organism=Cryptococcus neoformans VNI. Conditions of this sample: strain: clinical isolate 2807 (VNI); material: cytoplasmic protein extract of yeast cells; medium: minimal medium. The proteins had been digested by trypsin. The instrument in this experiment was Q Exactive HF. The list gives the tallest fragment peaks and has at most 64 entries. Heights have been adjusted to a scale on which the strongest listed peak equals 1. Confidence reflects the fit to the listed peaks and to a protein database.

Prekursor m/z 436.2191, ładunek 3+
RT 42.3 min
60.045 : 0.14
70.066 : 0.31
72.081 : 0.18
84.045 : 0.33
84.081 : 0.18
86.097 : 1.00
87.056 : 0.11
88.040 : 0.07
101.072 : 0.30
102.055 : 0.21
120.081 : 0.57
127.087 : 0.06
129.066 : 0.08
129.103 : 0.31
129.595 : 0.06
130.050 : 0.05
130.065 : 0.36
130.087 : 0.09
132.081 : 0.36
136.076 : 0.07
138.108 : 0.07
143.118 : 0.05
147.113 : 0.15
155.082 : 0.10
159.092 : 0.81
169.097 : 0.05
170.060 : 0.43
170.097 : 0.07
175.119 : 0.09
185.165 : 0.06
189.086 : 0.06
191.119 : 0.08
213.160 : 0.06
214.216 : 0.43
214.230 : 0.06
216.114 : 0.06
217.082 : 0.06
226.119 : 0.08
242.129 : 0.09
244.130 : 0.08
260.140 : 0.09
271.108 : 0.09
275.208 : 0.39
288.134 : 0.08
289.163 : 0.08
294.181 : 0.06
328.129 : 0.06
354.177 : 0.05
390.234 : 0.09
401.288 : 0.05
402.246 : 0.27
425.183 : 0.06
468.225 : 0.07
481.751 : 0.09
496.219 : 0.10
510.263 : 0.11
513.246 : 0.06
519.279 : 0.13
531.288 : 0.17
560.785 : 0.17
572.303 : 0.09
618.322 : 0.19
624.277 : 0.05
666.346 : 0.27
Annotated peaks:
147.113	y1 +K
275.208	y2 +K
138.108	y2++
390.234	y3 +D
519.279	y4 +E
260.140	y4++
666.346	y5 +F
481.751	y8++ +PAQ
510.263	y9++ +G
560.785	y10++ +T
288.134	b2 +WT
513.246	b5 +GPA
129.103	y1-H2O
130.087	y1-NH3
129.595	y2-NH3++
624.277	b6-NH3
226.119	internal-GPA
354.177	internal-GPAQ
70.066	imm(P)
84.045	imm(E-H2O)
84.081	imm(K-NH3)
88.040	imm(D)
101.072	imm(Q)
102.055	imm(E)
120.081	imm(F)
159.092	imm(W)
Leading candidate: WTGPAQFEDKK - 99%
Molecular formula: C60H87N15O18; Monoisotopic mass: 1305.6354 Da; Mass error: +0.1 ppm; Share of listed intensity explained: 48%; Source protein: Cytochrome c peroxidase, mitochondrial (CCP1, Q6URB0); Protein positions: 302-312; Neutral mass: 1305.635 Da
Probably mixed in: NSKIEISELNR (3+), giving y1 175.119, y2 289.163, y3 402.246, y4 531.288, b5 572.303, y5 618.322